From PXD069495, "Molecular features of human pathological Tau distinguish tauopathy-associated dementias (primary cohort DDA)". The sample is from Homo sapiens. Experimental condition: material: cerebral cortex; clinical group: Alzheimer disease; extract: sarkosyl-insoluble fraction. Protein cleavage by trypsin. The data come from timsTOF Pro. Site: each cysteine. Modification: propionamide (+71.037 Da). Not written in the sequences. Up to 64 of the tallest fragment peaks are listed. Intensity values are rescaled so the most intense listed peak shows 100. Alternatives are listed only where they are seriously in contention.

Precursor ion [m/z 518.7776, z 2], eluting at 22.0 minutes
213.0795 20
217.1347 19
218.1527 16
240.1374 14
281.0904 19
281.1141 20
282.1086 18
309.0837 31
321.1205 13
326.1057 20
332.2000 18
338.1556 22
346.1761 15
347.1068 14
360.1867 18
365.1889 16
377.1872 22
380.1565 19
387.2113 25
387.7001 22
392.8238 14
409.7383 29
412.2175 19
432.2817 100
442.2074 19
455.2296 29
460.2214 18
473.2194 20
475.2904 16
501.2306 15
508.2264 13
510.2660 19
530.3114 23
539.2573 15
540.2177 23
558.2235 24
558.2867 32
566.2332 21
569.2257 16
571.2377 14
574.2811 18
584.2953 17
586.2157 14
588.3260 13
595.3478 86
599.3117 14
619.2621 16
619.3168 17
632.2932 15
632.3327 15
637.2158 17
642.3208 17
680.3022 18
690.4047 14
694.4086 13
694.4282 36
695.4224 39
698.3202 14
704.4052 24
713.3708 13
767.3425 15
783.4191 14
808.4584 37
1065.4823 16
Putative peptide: NNNVYTIAK
Conf.: 99%
Modified residues: none
Matched intensity: 23%
Bond coverage: 5 of 8
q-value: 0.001
Protein match: AP-2 complex subunit beta (AP2B1, P63010)
Residues: 870-878
Species: Homo sapiens
Termini: one end was not made by the enzyme
Fragment annotation: [(218.1527, "y2"), (432.2817, "y4"), (595.3478, "y5"), (694.4086, "y6"), (808.4584, "y7"), (442.2074, "b4"), (326.1057, "b3-NH3"), (510.2660, "precursor-NH3^2")]